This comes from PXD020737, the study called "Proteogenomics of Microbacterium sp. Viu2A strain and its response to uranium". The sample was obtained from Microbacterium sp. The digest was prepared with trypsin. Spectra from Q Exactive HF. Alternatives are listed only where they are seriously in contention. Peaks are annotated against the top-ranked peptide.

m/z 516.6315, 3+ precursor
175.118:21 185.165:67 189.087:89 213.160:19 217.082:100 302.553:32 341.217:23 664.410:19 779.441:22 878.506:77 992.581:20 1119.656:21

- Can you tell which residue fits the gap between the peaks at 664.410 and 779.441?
  Delta = 115.031; match: aspartate (D) (residue mass 115.027).

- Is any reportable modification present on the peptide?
  No modification to report.

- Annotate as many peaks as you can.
  175.118 = y1 +R; 664.410 = y5; 779.441 = y6 +D; 878.506 = y7 +V; 1119.656 = y9 +QI; 217.082 = b2 +SE; 189.087 = a2; 185.165 = LV-CO internal; 213.160 = LV internal; 341.217 = LVQ internal

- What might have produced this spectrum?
  SELVQIVDLFTKR, probability 99%

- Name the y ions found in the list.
  y1, y5, y6, y7 and y9.

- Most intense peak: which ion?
  Ion: b2. m/z: 217.082. Corresponds to the first 2 residues (SE), charge 1+.